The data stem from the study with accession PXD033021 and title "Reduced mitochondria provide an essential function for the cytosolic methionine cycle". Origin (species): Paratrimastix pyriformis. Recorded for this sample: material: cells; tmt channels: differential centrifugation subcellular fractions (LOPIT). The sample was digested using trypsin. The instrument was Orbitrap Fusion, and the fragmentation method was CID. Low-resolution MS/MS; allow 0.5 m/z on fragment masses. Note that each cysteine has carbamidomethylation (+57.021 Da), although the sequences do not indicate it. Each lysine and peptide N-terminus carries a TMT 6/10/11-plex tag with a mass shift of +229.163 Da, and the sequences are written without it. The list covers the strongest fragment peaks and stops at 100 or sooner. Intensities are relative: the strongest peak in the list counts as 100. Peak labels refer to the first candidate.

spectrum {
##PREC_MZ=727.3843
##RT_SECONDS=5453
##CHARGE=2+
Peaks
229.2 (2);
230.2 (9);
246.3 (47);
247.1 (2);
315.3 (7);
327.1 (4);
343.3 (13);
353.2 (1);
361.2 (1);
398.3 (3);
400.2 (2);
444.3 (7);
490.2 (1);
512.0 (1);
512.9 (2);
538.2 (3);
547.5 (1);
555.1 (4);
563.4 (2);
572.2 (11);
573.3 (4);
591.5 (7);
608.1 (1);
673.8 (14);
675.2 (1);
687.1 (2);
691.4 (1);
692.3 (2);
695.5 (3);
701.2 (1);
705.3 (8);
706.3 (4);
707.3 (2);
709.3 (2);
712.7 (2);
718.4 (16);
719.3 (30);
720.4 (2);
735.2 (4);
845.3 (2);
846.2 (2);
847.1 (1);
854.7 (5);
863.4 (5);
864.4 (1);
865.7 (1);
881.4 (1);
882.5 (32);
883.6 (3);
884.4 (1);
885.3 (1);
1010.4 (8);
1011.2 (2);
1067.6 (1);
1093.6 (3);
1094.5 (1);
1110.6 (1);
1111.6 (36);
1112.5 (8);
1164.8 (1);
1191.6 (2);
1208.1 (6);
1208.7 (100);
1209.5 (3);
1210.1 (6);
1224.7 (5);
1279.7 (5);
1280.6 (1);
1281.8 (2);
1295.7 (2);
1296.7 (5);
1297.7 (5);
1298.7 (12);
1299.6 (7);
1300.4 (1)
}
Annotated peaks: 246.3 (y2 +AR), 572.2 (y5 +PND), 735.2 (y6 +Y), 863.4 (y7 +Q), 1010.4 (y8 +F), 1111.6 (y9 +T), 343.3 (b1 +I), 444.3 (b2 +T), 591.5 (b3 +F), 882.5 (b5 +QY), 1208.7 (b8 +PND), 1279.7 (b9 +A), 229.2 (y2-NH3), 1191.6 (b8-NH3), 315.3 (a1), 883.6 (b5 13C), 1011.2 (y8 13C), 1112.5 (y9 13C), 1280.6 (b9 13C)
Call: ITFQYPNDAR 99%
Elemental formula: C63[13C]4H101N16[15N]O19; Mass error: -1.6 ppm; Explained intensity: 59%; Cleavages seen: 7 of 9; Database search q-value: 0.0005; Protein: DNA2/NAM7 helicase helicase domain-containing protein (PAPYR_4794, A0ABQ8UPK2); Location: 222-231; Protein's organism: Paratrimastix pyriformis; Precursor neutral mass: 1452.754 Da; Residues the ladder does not order: P6-D8